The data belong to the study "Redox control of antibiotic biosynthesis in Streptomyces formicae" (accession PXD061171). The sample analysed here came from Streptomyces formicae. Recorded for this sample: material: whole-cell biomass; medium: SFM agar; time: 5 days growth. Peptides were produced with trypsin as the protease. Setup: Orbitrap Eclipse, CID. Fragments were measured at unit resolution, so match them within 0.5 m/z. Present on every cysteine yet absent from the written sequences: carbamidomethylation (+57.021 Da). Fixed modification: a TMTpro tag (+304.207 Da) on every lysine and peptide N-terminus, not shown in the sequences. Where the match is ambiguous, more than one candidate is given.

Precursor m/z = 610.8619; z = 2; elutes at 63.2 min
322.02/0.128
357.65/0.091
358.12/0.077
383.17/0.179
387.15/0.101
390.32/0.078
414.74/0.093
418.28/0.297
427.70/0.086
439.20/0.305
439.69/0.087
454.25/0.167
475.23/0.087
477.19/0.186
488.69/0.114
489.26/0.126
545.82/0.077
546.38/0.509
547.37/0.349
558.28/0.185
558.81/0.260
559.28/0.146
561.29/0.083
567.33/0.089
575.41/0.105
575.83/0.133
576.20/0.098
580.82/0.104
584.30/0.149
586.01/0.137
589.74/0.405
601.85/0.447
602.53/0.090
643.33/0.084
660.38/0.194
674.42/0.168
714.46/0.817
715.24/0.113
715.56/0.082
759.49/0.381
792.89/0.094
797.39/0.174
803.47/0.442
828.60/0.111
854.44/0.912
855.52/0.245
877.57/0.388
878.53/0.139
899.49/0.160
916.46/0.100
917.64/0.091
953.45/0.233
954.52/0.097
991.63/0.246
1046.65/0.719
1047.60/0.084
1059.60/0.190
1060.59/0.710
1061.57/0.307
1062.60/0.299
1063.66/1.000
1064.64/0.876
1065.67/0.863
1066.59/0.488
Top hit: IEIVSAER
Match confidence: firm, 99%
Modified residues: only the fixed ones; Calculated mass: 1219.7097 Da; Explained intensity: 20%; Bond coverage: 5 of 7; Observed mass: 1219.709 Da; Residues the ladder does not order: S5-E7
Fragment ions: [(358.12, "y3-NH3"), (390.32, "a1"), (418.28, "b1"), (561.29, "y5"), (601.85, "precursor-H2O++"), (660.38, "b3"), (674.42, "y6"), (759.49, "b4"), (803.47, "y7"), (828.60, "b5-H2O"), (899.49, "b6-H2O"), (1046.65, "b7"), (1047.60, "b7 13C")]